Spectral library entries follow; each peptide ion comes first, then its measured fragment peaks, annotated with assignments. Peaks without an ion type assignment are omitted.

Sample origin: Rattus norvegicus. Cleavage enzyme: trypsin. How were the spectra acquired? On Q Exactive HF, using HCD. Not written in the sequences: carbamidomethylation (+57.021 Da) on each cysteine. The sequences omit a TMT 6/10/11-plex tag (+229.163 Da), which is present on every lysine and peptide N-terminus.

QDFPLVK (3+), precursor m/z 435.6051
120.081/71.7% F immonium
183.150/12.9% PL-CO internal
211.144/6.1% PL internal
230.171/26.4% whole tag
358.230/8.9% b_1
376.276/100.0% y_1
473.257/79.8% b_2
475.345/70.2% y_2
588.430/22.5% y_3
592.334/10.4% a_3
620.326/73.9% b_3
685.484/9.4% y_4
717.379/2.9% b_4
830.466/7.5% b_5
Match probability: 98%